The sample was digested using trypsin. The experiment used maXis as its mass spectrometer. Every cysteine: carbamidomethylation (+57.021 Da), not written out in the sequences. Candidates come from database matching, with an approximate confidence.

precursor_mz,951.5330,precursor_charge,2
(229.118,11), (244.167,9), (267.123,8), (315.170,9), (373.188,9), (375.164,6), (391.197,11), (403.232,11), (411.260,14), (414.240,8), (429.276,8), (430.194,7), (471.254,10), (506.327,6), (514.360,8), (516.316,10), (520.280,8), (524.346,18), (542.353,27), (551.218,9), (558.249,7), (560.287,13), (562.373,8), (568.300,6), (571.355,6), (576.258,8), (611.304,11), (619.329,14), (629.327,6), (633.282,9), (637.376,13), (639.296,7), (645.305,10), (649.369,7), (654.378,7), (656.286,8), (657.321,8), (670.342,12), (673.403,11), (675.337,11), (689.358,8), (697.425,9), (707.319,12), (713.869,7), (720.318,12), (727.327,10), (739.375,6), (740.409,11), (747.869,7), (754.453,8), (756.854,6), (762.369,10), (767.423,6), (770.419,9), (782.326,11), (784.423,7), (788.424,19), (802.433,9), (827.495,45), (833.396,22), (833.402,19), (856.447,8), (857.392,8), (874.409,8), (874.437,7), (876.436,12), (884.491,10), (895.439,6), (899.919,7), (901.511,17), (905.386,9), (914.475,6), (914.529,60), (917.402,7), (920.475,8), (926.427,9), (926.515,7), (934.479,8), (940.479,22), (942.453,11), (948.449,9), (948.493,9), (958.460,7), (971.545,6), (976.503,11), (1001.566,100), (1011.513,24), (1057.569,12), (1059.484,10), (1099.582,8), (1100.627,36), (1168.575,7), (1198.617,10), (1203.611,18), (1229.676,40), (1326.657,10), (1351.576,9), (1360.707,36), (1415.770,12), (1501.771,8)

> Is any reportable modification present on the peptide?
No, none.

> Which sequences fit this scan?
LLTTLMEVSSPTIIVER
Confidence in the match: 99%
Not ruled out: none in contention

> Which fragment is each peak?
y3 (403.232), b4-H2O (411.260), b4 (429.276), a5 (514.360), y4 (516.316), b5-H2O (524.346), b5 (542.353), b6 (673.403), b7-H2O (784.423), b7 (802.433), y7 (827.495), b8 (901.511), y8 (914.529), y9 (1001.566), b10-H2O (1057.569), y10 (1100.627), y11 (1229.676), y12 (1360.707)
Looks chimeric with: QYVWESVADSSSYLIR (2+, m/z 951.97): b3 (391.197), y8 (940.479), y9 (1011.513), y12 (1326.657)